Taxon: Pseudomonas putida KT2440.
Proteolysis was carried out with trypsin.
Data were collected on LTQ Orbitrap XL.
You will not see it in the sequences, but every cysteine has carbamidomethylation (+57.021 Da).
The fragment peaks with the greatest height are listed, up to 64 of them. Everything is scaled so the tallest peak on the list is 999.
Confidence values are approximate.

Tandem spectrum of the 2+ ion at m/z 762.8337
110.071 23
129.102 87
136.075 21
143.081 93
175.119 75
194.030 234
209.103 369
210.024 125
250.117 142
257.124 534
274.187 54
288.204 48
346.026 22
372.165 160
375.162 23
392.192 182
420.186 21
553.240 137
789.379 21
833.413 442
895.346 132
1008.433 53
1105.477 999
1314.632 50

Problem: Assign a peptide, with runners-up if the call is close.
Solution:
- AANYPLTEDDMER (0.99)

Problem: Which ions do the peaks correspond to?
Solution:
m/z 136.075: immonium Y
m/z 143.081: b2
m/z 175.119: y1
m/z 257.124: b3
m/z 375.162: NYP internal
m/z 392.192: a4
m/z 420.186: b4
m/z 553.240: y9++
m/z 895.346: y7
m/z 1008.433: y8
m/z 1105.477: y9

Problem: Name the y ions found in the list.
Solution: y1, y7, y8 and y9.

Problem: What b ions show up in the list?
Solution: b2, b3 and b4.